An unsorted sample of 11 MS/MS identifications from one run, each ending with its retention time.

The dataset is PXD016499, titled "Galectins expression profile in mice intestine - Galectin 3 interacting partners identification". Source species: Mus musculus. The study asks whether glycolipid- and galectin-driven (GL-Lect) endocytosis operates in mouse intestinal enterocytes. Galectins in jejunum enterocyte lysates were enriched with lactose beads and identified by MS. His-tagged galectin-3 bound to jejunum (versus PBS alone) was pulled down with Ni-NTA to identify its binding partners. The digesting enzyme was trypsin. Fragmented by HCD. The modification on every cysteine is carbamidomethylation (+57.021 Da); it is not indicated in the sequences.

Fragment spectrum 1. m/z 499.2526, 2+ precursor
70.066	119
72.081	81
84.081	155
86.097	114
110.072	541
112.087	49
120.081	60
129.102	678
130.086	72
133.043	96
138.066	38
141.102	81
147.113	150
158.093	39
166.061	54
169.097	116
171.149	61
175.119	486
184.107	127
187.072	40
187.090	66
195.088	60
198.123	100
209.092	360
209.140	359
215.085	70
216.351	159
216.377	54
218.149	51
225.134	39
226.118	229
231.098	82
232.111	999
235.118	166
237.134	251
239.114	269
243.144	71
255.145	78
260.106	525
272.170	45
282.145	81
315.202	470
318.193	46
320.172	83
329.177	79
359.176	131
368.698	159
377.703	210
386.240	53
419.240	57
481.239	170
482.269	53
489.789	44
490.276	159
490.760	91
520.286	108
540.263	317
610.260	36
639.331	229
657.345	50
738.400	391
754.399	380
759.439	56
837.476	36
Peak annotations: 232.111 a_2, 110.072 imm H, 260.106 b_2, 175.119 y_1, 738.400 y_7, 540.263 y_5, 639.331 y_6, 359.176 b_3, 133.043 a_1, 320.172 y_6++, 72.081 imm V, 419.240 y_8++, 112.087 imm R-NH3, 158.093 y_1-NH3, 837.476 y_8
Match: CVVVGNGHR
Estimated probability: 99%
RT: 19.2 min

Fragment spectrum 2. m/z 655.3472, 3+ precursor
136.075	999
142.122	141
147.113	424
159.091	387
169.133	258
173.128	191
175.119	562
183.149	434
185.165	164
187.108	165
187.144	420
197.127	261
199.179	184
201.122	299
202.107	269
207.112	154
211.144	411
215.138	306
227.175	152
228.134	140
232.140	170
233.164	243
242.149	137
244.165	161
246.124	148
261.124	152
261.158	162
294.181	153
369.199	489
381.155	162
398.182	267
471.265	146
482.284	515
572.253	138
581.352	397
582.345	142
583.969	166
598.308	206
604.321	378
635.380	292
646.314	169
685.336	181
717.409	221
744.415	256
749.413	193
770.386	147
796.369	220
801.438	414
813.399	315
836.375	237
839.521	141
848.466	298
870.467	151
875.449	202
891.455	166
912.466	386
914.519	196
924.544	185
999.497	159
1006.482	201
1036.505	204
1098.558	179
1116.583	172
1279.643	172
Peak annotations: 136.075 imm Y, 175.119 y_1, 482.284 y_4, 369.199 y_3, 187.144 a_2, 801.438 y_7, 581.352 y_5, 215.138 b_2, 848.466 b_7, 197.127 b_2-H2O, 744.415 y_6, 875.449 y_15++, 914.519 y_8, 1098.558 y_10-H2O, 1116.583 y_10, 1279.643 y_11, 232.140 y_2, 583.969 y_15+++, 294.181 b_3-H2O, 770.386 y_13++, 471.265 internal PLLM(ox)
Match: ITPLLM(ox)YSDLGYVIHGR
Estimated probability: 99%
RT: 78.9 min

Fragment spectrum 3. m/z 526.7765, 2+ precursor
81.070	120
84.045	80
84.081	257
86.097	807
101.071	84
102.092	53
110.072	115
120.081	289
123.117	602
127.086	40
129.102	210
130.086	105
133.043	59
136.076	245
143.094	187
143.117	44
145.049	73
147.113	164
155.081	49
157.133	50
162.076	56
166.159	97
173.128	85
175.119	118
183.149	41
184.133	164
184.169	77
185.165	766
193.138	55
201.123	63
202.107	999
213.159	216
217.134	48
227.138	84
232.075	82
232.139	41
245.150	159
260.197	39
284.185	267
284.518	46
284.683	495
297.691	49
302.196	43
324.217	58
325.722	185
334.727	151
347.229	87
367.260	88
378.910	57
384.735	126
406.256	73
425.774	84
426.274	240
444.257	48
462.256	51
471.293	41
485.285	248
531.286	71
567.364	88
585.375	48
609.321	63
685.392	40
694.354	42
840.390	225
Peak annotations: 86.097 imm L/I, 185.165 a_2, 120.081 imm F, 84.081 imm K-NH3, 840.390 y_7, 213.159 b_2, 129.102 y_1-H2O, 147.113 y_1, 130.086 y_1-NH3, 347.229 y_3, 609.321 y_5, 133.043 imm C(cam), 462.256 y_4, 260.197 y_2
Match: VIACFDSLK
Estimated probability: 99%
RT: 53.8 min

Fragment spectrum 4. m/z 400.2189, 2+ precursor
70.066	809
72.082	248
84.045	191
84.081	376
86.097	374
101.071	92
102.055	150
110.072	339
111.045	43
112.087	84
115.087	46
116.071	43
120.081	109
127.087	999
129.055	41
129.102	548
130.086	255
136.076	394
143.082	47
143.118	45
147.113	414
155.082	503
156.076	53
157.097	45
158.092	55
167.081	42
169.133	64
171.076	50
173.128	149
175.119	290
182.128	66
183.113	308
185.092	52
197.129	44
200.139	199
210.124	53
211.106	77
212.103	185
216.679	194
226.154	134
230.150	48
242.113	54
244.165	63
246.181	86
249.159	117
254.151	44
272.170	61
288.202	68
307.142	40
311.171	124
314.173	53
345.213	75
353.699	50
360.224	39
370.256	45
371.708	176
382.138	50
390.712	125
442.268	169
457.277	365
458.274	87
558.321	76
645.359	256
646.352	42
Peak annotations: 127.087 a_2, 70.066 imm P, 129.102 y_1-H2O, 155.082 b_2, 147.113 y_1, 84.081 imm K-NH3, 457.277 y_4, 645.359 y_6, 130.086 y_1-NH3, 72.082 imm V, 212.103 internal PN, 371.708 y_7++, 311.171 internal PNV, 246.181 y_2, 558.321 y_5, 242.113 b_3, 314.173 y_6-H2O++, 185.092 internal PS, 157.097 internal PS-CO, 167.081 internal PS-H2O, 360.224 y_3
Match: GPSTPNVK
Estimated probability: 99%
RT: 21.2 min

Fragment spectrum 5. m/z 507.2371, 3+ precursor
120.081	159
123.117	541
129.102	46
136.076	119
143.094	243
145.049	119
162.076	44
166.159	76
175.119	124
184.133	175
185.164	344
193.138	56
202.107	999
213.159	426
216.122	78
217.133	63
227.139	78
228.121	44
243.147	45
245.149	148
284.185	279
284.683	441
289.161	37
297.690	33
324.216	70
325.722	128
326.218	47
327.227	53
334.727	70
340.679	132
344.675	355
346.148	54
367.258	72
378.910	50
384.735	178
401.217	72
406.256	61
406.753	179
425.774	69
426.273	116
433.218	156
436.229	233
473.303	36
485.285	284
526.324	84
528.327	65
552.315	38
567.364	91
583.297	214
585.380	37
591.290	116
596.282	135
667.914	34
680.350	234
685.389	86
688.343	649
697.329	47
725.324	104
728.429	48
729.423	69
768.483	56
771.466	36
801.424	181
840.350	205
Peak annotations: 680.350 y_5, 436.229 y_3, 583.297 y_4, 840.350 b_6, 120.081 imm F, 433.218 b_3, 596.282 b_4, 340.679 y_5++, 175.119 y_1, 136.076 imm Y, 725.324 b_5, 697.329 a_5, 289.161 y_2
Match: RFEYEDPFFNR
Estimated probability: 99%
RT: 60.9 min

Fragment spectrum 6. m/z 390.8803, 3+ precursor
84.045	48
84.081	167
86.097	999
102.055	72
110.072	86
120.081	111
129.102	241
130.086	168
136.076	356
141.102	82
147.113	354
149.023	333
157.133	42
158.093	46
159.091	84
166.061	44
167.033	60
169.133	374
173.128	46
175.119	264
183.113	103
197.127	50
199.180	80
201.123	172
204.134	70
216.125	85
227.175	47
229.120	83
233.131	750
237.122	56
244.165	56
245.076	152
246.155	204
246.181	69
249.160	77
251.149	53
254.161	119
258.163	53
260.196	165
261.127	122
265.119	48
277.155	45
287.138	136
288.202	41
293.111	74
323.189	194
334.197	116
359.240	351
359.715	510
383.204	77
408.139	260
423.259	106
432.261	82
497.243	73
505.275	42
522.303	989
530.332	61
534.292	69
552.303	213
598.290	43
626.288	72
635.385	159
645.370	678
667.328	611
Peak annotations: 86.097 imm L/I, 147.113 y_1, 129.102 y_1-H2O, 130.086 y_1-NH3, 84.081 imm K-NH3, 254.161 b_2, 159.091 imm W, 432.261 y_3, 383.204 b_3, 497.243 b_4, 102.055 imm E, 626.288 b_5, 246.181 y_2, 84.045 imm E-H2O, 598.290 a_5
Match: RPENELWVK
Estimated probability: 99%
RT: 34.2 min

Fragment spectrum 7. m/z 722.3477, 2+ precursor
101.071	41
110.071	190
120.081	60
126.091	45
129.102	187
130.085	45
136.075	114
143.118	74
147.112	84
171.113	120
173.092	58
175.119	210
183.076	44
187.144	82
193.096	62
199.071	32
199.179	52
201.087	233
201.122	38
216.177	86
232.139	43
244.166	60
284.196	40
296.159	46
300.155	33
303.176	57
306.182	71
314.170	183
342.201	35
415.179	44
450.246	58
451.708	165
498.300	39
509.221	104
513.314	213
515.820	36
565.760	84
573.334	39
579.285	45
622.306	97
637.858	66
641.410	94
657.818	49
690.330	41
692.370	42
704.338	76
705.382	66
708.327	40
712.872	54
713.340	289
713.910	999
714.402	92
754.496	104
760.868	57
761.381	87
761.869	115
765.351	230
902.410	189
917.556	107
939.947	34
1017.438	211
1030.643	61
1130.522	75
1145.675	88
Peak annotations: 713.340 prec-H2O++, 201.087 b_2, 765.351 y_7, 1017.438 y_9, 175.119 y_1, 110.071 imm H, 902.410 y_8, 314.170 b_3, 451.708 y_8++, 509.221 y_9++, 622.306 y_11++, 565.760 y_10++, 1130.522 y_10, 120.081 imm F, 173.092 a_2, 450.246 y_4, 303.176 y_3, 657.818 y_12++, 296.159 b_3-H2O, 579.285 y_5, 183.076 b_2-H2O, 232.139 y_2, 708.327 y_6, 342.201 internal LID
Match: EALIDHGEEFAGR
Estimated probability: 99%
RT: 44.2 min

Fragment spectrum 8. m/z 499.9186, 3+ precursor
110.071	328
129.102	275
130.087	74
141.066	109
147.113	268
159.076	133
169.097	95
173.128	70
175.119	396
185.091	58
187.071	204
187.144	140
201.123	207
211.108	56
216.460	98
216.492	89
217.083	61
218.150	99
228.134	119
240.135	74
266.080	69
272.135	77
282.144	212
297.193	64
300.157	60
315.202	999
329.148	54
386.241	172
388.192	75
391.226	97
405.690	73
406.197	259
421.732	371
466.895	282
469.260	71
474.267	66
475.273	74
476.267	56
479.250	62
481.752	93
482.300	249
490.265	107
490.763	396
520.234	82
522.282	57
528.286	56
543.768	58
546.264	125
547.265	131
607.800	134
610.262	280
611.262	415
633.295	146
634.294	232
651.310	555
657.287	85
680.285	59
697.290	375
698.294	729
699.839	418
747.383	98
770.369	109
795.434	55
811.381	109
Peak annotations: 651.310 y_11++, 699.839 y_12++, 175.119 y_1, 421.732 y_7++, 466.895 y_12+++, 607.800 y_10++, 479.250 y_8++, 543.768 y_9++, 528.286 y_4
Match: VPSQEDSRAPQQR
Estimated probability: 99%
RT: 19.3 min

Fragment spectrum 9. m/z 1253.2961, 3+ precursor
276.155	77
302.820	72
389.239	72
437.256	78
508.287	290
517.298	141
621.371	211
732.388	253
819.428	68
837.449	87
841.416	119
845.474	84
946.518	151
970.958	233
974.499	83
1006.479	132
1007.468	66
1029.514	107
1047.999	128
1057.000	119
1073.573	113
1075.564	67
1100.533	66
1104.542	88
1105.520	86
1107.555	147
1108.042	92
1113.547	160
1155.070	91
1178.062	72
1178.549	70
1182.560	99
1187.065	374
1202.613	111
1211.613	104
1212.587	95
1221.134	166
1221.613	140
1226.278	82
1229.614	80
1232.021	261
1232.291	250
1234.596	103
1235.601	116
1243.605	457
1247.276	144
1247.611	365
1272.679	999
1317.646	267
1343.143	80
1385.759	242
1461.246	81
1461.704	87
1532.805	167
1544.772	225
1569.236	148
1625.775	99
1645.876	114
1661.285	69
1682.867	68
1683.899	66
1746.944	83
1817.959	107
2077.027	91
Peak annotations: 1272.679 y_12, 1243.605 b_24++, 1187.065 b_23++, 1247.611 prec-NH3+++, 508.287 b_5, 1317.646 b_12, 732.388 y_7, 1385.759 y_13, 970.958 b_19++, 1544.772 b_15, 621.371 b_6, 1532.805 y_14, 1221.134 y_24++, 1113.547 b_22++, 946.518 y_9, 1569.236 y_30++, 1107.555 y_21++, 1247.276 prec-H2O+++, 517.298 y_5, 1006.479 b_20++, 1047.999 b_21-H2O++, 841.416 b_16++, 1057.000 b_21++, 1645.876 y_15, 1073.573 b_10, 1202.613 b_11, 1817.959 y_17, 1234.596 b_24-H2O++, 1625.775 y_31++, 1212.587 y_24-NH3++, 2077.027 y_20, 1104.542 b_22-H2O++, 837.449 b_8, 845.474 y_8, 974.499 b_9, 1746.944 y_16, 1343.143 y_26++, 437.256 b_4, 276.155 y_2, 1178.062 b_23-H2O++, 389.239 y_3, 819.428 b_8-H2O, 1075.564 y_21-CH4SO++
Match: VISHAISEHVEDAGVHSGDATLM(ox)LPTQTISQGAIEK
Estimated probability: 99%
RT: 60.4 min

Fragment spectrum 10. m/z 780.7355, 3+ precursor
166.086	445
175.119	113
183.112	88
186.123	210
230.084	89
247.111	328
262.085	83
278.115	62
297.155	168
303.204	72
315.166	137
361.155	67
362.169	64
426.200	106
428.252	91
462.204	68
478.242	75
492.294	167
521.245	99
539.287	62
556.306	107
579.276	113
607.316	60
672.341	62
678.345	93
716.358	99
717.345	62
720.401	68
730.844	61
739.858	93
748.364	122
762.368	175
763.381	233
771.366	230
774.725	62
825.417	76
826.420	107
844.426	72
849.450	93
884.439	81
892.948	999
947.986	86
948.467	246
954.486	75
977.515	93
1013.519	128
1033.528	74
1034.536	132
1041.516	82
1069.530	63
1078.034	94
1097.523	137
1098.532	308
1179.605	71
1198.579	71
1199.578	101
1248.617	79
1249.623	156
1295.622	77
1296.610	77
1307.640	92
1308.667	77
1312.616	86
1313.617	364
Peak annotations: 892.948 y_16++, 948.467 y_17-NH3++, 763.381 y_13-H2O++, 186.123 b_2, 297.155 b_3-H2O, 492.294 y_4, 315.166 b_3, 1013.519 y_18++, 175.119 y_1, 556.306 b_5, 1078.034 y_19++, 849.450 y_7, 1307.640 y_11, 428.252 b_4, 947.986 y_17-H2O++, 884.439 y_16-NH3++, 1248.617 b_12, 478.242 internal PGSHV, 1033.528 b_10, 844.426 y_15++, 1179.605 y_10, 720.401 y_6, 1069.530 y_19-NH3++, 774.725 prec-H2O+++, 539.287 b_5-NH3, 607.316 y_5
Match: GKELQPGSHVQSDKEIDAFVR
Estimated probability: 99%
Apparently also in the isolation window: VM(ox)NTGSQFVM(ox)EGVK (2+, m/z 779.86): 247.111 b_2, 303.204 y_3, 361.155 b_3, 462.204 b_4, 579.276 y_5, 678.345 y_6, 825.417 y_7, 1097.523 y_10, 1198.579 y_11, 1312.616 y_12
RT: 39.9 min

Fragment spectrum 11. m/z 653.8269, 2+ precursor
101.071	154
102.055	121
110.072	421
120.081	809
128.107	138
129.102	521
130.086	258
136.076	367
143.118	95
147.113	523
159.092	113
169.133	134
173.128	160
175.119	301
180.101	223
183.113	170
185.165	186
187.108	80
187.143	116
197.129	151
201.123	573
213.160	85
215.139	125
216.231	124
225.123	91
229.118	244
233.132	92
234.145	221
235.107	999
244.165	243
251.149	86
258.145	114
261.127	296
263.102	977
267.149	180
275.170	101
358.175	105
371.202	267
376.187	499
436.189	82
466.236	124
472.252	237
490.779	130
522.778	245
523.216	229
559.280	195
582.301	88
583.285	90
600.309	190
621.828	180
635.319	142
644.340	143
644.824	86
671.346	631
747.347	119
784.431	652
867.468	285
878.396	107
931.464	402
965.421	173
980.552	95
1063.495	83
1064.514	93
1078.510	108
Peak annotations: 235.107 a_2, 263.102 b_2, 120.081 imm F, 784.431 y_7, 671.346 y_6, 147.113 y_1, 129.102 y_1-H2O, 376.187 b_3, 110.072 imm H, 931.464 y_8, 261.127 internal LM(ox), 867.468 y_8-CH4SO, 371.202 y_3, 130.086 y_1-NH3, 522.778 y_9++, 472.252 y_4, 523.216 b_4, 234.145 y_2, 600.309 y_5, 621.828 prec-CH4SO++, 101.071 imm Q, 490.779 y_9-CH4SO++, 466.236 y_8++, 358.175 b_3-H2O, 980.552 y_9-CH4SO, 233.132 internal LM(ox)-CO, 583.285 y_5-NH3, 582.301 y_5-H2O, 644.824 prec-H2O++
Match: DFLM(ox)LAQTHSK
Estimated probability: 99%
Apparently also in the isolation window: EVLSMDDEIQK (2+, m/z 653.81): 229.118 b_2, 275.170 y_2, 747.347 y_6, 878.396 y_7, 965.421 y_8, 1078.510 y_9
RT: 51.8 min